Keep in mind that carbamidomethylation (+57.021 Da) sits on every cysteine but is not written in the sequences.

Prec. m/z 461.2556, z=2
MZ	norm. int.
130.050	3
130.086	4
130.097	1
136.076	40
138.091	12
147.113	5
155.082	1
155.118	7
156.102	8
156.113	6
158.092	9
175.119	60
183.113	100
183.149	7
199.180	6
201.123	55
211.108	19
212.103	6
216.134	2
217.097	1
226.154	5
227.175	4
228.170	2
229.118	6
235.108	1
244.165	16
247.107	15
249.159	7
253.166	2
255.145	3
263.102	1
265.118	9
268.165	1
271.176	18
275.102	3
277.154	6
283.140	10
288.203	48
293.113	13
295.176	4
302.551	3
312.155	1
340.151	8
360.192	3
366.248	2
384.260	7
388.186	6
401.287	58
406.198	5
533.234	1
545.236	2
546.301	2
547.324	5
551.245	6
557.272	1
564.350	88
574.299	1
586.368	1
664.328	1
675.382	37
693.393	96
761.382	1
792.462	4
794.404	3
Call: EVEYILR (75%)
Labelled peaks:
175.119  y1
288.203  y2
401.287  y3
564.350  y4
693.393  y5
792.462  y6
229.118  b2
158.092  y1-NH3
271.176  y2-NH3
384.260  y3-NH3
547.324  y4-NH3
675.382  y5-H2O
211.108  b2-H2O
340.151  b3-H2O
201.123  a2
199.180  int IL-CO
227.175  int IL
249.159  int YI-CO
265.118  int EY-CO
275.102  int EY-H2O
277.154  int YI
293.113  int EY
388.186  int EYI-H2O
406.198  int EYI
136.076  Y immonium

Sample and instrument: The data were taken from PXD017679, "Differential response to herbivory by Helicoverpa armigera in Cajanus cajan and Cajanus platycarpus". Sample species: Cajanus cajan. Conditions of this sample: material: leaf. The digesting enzyme was trypsin. Measured on Q Exactive HF.